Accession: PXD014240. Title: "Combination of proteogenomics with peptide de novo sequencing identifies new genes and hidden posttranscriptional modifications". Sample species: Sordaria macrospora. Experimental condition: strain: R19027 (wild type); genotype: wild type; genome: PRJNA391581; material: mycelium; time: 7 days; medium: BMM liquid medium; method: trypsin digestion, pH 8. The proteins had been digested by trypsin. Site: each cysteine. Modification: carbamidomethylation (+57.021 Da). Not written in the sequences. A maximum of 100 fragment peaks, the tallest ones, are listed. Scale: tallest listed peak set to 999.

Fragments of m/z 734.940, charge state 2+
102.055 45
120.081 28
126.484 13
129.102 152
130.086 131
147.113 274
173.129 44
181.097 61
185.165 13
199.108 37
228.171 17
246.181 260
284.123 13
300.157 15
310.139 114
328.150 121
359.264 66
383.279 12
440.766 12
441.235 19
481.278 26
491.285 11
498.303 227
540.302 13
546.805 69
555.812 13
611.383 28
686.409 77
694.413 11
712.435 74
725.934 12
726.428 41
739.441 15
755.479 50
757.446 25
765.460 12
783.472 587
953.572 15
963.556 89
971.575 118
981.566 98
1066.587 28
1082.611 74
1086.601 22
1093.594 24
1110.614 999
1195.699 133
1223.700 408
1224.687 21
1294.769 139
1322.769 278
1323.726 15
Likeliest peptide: RLIDLTAPTEIVK [very high]
Mods: none; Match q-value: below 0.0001; Protein match: Small ribosomal subunit protein uS10 domain-containing protein (SMACR_05897, A0A8S8ZYX1); Residues: 189-201; Species: Sordaria macrospora; Precursor neutral mass: 1467.865 Da; Stretches of unproven order: R1-I3
Ions assigned:
102.055,imm. E
129.102,y1-18
130.086,y1-17
147.113,y1
181.097,int. PT-18
199.108,int. PT
228.171,y2-18
246.181,y2
310.139,int. PTE-18
328.150,int. PTE
359.264,y3
383.279,b3
440.766,b8^2
441.235,int. PTEI
481.278,b4-17
491.285,b9^2
498.303,b4
540.302,int. PTEIV
546.805,b10-18^2
555.812,b10^2
611.383,b5
686.409,y6
712.435,b6
725.934,p-18^2
726.428,p-17^2
739.441,y7-18
755.479,a7
757.446,y7
765.460,b7-18
783.472,b7
953.572,y9-18
963.556,b9-18
971.575,y9
981.566,b9
1086.601,y10
1093.594,b10-17
1110.614,b10
1195.699,a11
1223.700,b11
1294.769,y12-18
1322.769,b12